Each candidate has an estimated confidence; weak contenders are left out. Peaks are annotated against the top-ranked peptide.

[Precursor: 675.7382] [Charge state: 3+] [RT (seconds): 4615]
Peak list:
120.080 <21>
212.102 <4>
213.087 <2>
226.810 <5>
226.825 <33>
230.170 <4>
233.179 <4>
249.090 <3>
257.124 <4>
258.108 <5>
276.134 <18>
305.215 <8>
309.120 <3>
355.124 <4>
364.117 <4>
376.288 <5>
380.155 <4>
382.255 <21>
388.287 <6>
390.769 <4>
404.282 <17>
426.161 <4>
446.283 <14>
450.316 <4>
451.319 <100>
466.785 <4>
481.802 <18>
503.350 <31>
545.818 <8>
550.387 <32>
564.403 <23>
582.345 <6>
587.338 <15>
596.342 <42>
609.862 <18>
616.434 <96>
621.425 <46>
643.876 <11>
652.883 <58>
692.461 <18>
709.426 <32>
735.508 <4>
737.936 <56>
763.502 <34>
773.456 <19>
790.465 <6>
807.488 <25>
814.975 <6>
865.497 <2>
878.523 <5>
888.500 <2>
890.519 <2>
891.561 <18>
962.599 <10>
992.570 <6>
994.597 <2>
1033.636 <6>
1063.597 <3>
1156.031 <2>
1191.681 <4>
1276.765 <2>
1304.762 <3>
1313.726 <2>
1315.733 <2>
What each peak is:
120.080  immonium F
257.124  int AAN
258.108  int AN[+0.9840]A
276.134  int FQ
305.215  tag ion
376.288  a1
404.282  b1
451.319  y1
503.350  b2
550.387  y2
616.434  b3
621.425  y3
692.461  y4
735.508  a4
763.502  b4
790.465  y5-NH3
807.488  y5
878.523  y6
891.561  b5
962.599  b6
992.570  y7
1033.636  b7
1063.597  y8
1315.733  b10-H2O
Shortlist: {"[+304.2071]-VVLFQAANAN[+0.9840]AAVK[+304.2071]": "high"}
PTMs: a TMTpro tag on the N-terminus, deamidation on N10 and a TMTpro tag on K14
Chemical formula: C80[13C]14H155N19[15N]4O25
Bonds covered: 13 of 13
Taxon: Bdellovibrio bacteriovorus
Order not shown by the fragments: none

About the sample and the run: The digestion used trypsin. These spectra were measured on Orbitrap Fusion Lumos.